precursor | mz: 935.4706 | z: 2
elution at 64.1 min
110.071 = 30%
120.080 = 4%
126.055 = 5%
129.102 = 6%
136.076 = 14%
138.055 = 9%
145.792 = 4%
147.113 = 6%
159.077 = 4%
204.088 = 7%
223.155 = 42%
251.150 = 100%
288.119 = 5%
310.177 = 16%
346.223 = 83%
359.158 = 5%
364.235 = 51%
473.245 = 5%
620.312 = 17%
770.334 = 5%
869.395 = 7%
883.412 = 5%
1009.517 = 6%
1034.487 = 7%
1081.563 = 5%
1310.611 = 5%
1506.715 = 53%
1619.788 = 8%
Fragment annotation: 147.11 y1 +K; 310.18 y2 +Y; 473.25 y3 +Y; 620.31 y4 +F; 1506.72 y14; 1619.79 y15 +I; 251.15 b2 +HL; 364.24 b3 +I; 129.10 y1-18; 346.22 b3-18; 223.16 a2; 159.08 int. GT; 288.12 int. TGE; 359.16 int. TGEA; 110.07 immonium H; 120.08 immonium F; 136.08 immonium Y
Rank 1: HLIPSSGTGEATVFYYK (90%)
Modified residues: none
Chemical formula: C87H128N20O26
Share of listed intensity explained: 88%
Bond coverage: 6 of 16
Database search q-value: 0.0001
Source protein: 14-3-3 domain-containing protein (LOC101257398, A0A3Q7EAX2)
Organism: Solanum lycopersicum
Observed mass: 1868.927 Da

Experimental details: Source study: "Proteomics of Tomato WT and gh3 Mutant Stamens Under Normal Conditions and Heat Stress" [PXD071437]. Organism(s): Solanum lycopersicum. Recorded for this sample: strain: Micro-Tom; material: stamens from 10 mm floral buds. Digestion protease: trypsin. Spectrometer: Q Exactive.